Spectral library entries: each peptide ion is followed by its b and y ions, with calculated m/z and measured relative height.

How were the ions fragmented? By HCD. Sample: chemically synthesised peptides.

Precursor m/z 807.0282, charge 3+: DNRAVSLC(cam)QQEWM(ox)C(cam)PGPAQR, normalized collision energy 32
175.119	16	y1
303.178	15	y2
313.174	17	y6 2+
457.215	8	b4
471.267	21	y4
528.289	28	y5
556.284	34	b5
625.342	100	y6
643.316	14	b6
651.299	11	b11 2+
744.338	9	b12 2+
756.400	40	b7
785.372	72	y7
817.856	7	b13 2+
916.431	30	b8
932.408	38	y8
1044.489	23	b9
1118.487	33	y9
1172.548	12	b10
1247.530	19	y10
1301.590	19	b11
1375.588	8	y11

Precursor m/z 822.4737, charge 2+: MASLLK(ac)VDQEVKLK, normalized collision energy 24
147.113	19	y1
260.197	25	y2
290.117	19	b3
388.292	26	y3
403.201	17	b4
487.360	9	y4
516.285	10	b5
564.835	9	y9 2+
621.377	34	y10 2+
677.919	31	y11 2+
686.391	21	b6
721.435	100	y12 2+
744.461	37	y6
756.953	23	y13 2+
785.459	21	b7
859.488	65	y7
900.486	19	b8
958.557	85	y8
1128.662	95	y9
1157.587	19	b10
1241.746	48	y10
1256.656	19	b11
1497.834	12	b13

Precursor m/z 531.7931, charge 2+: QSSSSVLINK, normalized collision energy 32
147.113	24	y1
216.098	49	b2
261.156	100	y2
303.130	6	b3
374.240	52	y3
487.324	56	y4
576.262	1	b6
586.392	23	y5
673.424	31	y6
689.346	1	b7
760.456	24	y7
847.488	55	y8
916.473	1	b9
934.520	9	y9

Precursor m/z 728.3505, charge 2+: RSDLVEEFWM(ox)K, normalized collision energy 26
147.113	31	y1
294.148	74	y2
359.167	36	b3
472.251	5	b4
480.228	32	y3
488.740	5	b8 2+
571.320	27	b5
581.780	15	b9 2+
627.296	37	y4
655.298	19	b10 2+
700.362	38	b6
756.339	21	y5
829.405	77	b7
885.381	16	y6
976.473	100	b8
1097.534	24	y8
1162.553	85	b9
1309.588	34	b10

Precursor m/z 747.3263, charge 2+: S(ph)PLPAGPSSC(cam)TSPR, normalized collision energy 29
175.119	1	y1
265.058	4	b2
272.172	2	y2
359.204	2	y3
378.142	36	b3
446.203	2	y8 2+
474.714	5	y9 2+
510.232	1	y10 2+
546.232	2	b5
558.759	100	y11 2+
615.301	13	y12 2+
620.282	2	y5
707.314	3	y6
794.346	2	y7
891.399	15	y8
948.420	20	y9
1019.457	8	y10
1116.510	83	y11
1229.594	1	y12